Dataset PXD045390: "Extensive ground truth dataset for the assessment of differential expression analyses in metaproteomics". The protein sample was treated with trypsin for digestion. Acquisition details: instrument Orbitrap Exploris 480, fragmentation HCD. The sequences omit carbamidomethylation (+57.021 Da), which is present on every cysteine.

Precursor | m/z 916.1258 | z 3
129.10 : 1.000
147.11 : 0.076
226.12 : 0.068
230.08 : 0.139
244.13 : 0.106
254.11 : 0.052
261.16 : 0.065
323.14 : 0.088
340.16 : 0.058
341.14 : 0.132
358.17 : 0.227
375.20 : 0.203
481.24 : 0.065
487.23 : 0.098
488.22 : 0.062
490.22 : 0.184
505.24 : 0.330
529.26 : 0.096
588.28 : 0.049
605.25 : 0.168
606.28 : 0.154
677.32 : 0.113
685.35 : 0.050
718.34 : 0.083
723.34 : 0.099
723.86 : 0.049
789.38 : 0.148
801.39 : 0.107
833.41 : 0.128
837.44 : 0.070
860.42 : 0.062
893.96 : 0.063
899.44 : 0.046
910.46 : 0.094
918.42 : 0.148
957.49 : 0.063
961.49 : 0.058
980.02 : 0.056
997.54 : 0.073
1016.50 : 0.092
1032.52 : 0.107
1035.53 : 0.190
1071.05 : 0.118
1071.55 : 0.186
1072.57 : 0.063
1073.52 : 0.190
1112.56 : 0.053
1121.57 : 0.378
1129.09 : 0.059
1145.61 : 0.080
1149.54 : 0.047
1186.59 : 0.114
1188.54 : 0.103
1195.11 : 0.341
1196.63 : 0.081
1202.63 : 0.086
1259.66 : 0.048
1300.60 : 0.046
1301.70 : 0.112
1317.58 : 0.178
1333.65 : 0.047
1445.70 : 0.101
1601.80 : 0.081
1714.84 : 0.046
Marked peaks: 147.11 = y1 +K, 261.16 = y2 +N, 375.20 = y3 +N, 490.22 = y4 +D, 605.25 = y5 +D, 718.34 = y6 +I, 789.38 = y7 +A, 860.42 = y8 +A, 1016.50 = y10 +VG, 1073.52 = y11 +G, 1188.54 = y12 +D, 1317.58 = y13 +E, 1445.70 = y14 +K, 723.34 = y14^2, 1601.80 = y16 +GV, 801.39 = y16^2, 1714.84 = y17 +L, 957.49 = y19^2 +QA, 1035.53 = y21^2 +GV, 1071.05 = y22^2 +A, 1121.57 = y23^2 +T, 1195.11 = y24^2 +F, 230.08 = b2 +ND, 358.17 = b3 +K, 505.24 = b4 +F, 606.28 = b5 +T, 677.32 = b6 +A, 833.41 = b8 +GV, 961.49 = b9 +Q, 481.24 = b9^2, 1032.52 = b10 +A, 1145.61 = b11 +L, 1202.63 = b12 +G, 1301.70 = b13 +V, 837.44 = b16^2 +KED, 1071.55 = b22^2, 1129.09 = b23^2 +D, 1186.59 = b24^2 +D, 129.10 = y1-H2O, 244.13 = y2-NH3, 899.44 = y9-H2O, 1112.56 = y23-H2O^2, 340.16 = b3-H2O, 341.14 = b3-NH3, 487.23 = b4-H2O, 488.22 = b4-NH3, 588.28 = b5-H2O, 910.46 = prec-NH3^3
Sequence: NDKFTAGVQALGVKEDGVGAAIDDNNK
Estimated confidence: confident, 99%
PTMs: none
Elemental formula: C116H188N34O43
Cleavages seen: 23 of 26
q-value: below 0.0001
Residues the ladder does not order: N1-D2, G7-V8, V18-G19